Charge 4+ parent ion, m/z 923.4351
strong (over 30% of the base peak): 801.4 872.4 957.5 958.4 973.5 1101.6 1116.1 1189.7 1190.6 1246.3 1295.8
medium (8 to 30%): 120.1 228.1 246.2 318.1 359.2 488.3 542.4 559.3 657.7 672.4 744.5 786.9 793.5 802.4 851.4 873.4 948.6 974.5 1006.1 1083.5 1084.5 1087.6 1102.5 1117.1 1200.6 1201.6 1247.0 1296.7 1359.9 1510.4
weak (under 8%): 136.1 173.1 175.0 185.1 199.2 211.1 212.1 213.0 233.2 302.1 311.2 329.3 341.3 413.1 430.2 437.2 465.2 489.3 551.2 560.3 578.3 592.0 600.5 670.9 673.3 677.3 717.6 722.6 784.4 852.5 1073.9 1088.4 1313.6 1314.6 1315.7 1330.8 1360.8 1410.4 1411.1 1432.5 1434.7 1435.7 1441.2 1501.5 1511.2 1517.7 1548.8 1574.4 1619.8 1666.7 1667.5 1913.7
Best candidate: ARSQGPRDTDDDEEEPDPYGFIVQTAEIAEIAR (very strong, 99%)
Elemental formula: C156H240N44O60 | Calculated monoisotopic mass: 3689.7081 Da | Matched intensity: 75% | Bond coverage: 20 of 32 | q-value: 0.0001 | Source protein: Centrosomal protein of 170 kDa protein B (Cep170b, Q80U49) | Residues: 1281-1313 | Taxon: Mus musculus | Neutral mass: 3689.711 Da
Fragment annotation: 120.1: imm F, 136.1: imm Y, 175.0: y1, 211.1: b2-NH3, 228.1: b2, 246.2: y2, 341.3: y3-H2O, 359.2: y3, 488.3: y4, 489.3: y4 isotope, 551.2: y10^2, 559.3: y5, 560.3: y5 isotope, 657.7: b12^2, 672.4: y6, 673.3: y6 isotope, 744.5: b20^3, 784.4: y7-NH3, 786.9: b14^2, 793.5: b21^3, 801.4: y7, 802.4: y7 isotope, 851.4: b15^2 or b8-NH3, 872.4: y8, 873.4: y8 isotope, 948.6: b17-H2O^2, 957.5: b17^2, 973.5: y9, 974.5: y9 isotope, 1006.1: b18^2, 1083.5: y10-H2O or y29^3, 1084.5: b10, 1087.6: b19^2, 1101.6: y10, 1102.5: y10 isotope, 1116.1: b20^2, 1189.7: b21^2, 1200.6: y11, 1201.6: y11 isotope, 1246.3: b22^2, 1295.8: b23^2, 1313.6: y12, 1314.6: b12, 1315.7: b12 isotope, 1359.9: b24^2, 1510.4: b27^2, 1517.7: y14, 1913.7: b17

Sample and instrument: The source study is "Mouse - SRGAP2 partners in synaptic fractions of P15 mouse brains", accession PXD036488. Source species: Mus musculus. Experimental condition: strain: Swiss; material: brain synaptic membrane fraction; time: postnatal day 15; extract: co-immunoprecipitation, on-bead tryptic digest. Proteins were cut into peptides with trypsin. Which instrument and fragmentation? Orbitrap Fusion and HCD. Low-resolution MS/MS; allow 0.5 m/z on fragment masses.